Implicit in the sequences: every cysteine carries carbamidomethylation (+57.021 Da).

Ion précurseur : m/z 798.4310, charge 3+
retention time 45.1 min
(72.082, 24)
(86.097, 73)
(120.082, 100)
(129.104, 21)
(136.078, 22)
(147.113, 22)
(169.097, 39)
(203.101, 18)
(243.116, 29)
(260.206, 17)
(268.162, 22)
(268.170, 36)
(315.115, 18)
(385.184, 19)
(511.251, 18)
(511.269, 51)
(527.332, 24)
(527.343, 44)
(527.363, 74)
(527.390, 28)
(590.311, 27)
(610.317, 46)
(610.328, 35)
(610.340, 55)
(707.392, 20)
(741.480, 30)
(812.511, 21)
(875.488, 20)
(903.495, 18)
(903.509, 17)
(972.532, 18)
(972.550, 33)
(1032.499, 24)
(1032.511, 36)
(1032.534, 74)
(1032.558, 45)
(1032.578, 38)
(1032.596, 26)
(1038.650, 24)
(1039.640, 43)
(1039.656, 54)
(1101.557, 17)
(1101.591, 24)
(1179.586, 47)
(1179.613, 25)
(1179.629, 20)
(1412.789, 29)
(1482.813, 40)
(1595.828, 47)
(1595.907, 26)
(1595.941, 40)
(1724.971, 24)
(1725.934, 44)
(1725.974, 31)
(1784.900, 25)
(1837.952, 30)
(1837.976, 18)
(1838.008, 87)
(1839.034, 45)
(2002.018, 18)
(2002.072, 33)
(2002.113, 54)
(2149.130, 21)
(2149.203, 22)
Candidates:
#1 RPAADVPPVEFLECATLPAVLK: 99%
Matched intensity: 29% | Measured neutral mass: 2392.271 Da | Order taken from the database: R1-D5, P8-V9, T16-L17, P18-L21
Fragment annotation: [(120.082, "imm F"), (527.363, "y5"), (86.097, "imm L/I"), (511.269, "b5"), (1032.558, "b10"), (610.328, "b6"), (972.550, "y9"), (741.480, "y7"), (590.311, "b11^2"), (1179.613, "b11"), (1101.591, "y10"), (72.082, "imm V"), (147.113, "y1"), (812.511, "y8"), (707.392, "b7"), (903.509, "b9")]

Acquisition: The biological material was derived from Streptomyces globisporus. Mycelium sonicated in ammonium bicarbonate, TCA/acetone precipitation, DTT reduction, iodoacetamide alkylation, trypsin/LysC digestion; microflow C18 LC (90 min gradient) on a TripleTOF 5600, positive ESI, data-dependent acquisition. Experimental condition: material: mycelium; setting: rhizosphere isolate of wild medicinal plants; medium: ISP-4 broth; time: 3 days growth; extract: intracellular proteins, tryptic digest. The digestion used trypsin. Instrument: TripleTOF 5600.